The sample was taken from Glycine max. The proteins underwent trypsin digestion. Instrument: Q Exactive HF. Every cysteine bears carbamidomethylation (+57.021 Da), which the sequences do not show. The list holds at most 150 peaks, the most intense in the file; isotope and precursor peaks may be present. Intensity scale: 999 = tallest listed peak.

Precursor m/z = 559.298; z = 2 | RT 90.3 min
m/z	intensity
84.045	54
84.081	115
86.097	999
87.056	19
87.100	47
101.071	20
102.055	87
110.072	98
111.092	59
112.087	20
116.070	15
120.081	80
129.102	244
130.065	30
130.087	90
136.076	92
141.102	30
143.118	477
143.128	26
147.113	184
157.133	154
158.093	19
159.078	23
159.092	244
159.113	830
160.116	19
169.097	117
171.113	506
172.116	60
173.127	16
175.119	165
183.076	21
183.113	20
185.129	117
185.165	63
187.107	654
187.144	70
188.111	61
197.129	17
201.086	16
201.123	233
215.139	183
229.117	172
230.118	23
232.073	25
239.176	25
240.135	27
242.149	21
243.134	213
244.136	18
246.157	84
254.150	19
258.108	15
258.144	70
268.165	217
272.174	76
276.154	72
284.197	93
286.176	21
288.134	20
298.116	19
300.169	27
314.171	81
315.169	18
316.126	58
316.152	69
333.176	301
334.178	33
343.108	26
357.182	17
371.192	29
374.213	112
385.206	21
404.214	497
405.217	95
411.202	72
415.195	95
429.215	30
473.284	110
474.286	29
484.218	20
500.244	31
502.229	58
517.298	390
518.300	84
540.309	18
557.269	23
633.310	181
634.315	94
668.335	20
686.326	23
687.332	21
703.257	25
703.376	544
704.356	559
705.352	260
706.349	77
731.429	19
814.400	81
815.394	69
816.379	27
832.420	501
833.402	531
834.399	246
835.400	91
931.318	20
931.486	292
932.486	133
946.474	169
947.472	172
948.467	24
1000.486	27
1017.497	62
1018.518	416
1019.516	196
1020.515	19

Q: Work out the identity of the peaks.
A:
y1	147.113
y2	276.154
y3	333.176
y4	404.214
y5	517.298
y6	703.376
y7	832.420
y8	931.486
y9	1018.518
b2	187.107
b3	286.176
y1-H2O	129.102
y1-NH3	130.087
y2-H2O	258.144
y3-H2O	315.169
y3-NH3	316.152
y7-H2O	814.400
b2-H2O	169.097
b3-H2O	268.165
a2	159.113
internal-LA-CO	157.133
internal-LA	185.129
internal-VE-CO	201.123
internal-VE	229.117
internal-LAG	242.149
internal-AGE	258.108
internal-WL-CO	272.174
internal-EW-CO	288.134
internal-EW-H2O	298.116
internal-WL	300.169
internal-EW	316.126
internal-LAGE	371.192
internal-EWL-H2O	411.202
internal-VEW	415.195
internal-EWL	429.215
internal-SVEW	502.229
E-H2O immonium	84.045
K-NH3 immonium	84.081
L/I immonium	86.097
E immonium	102.055
W immonium	159.092
L/I immonium isotope	87.100
a2 isotope	160.116
b2 isotope	188.111
internal-VE isotope	230.118
y3 isotope	334.178
y4 isotope	405.217
y5 isotope	518.300
y8 isotope	932.486
y9 isotope	1019.516
y9 2nd isotope	1020.515

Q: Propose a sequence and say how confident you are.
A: VSVEWLAGEK
Confidence: 0.99
Likely interfering peptide: VALEACVQAR, 2+, precursor 558.80. Ions: b2 171.113, y1 175.119, y2 246.157, b3 284.197, y3 374.213, y4 473.284, y5 633.310, y8 946.474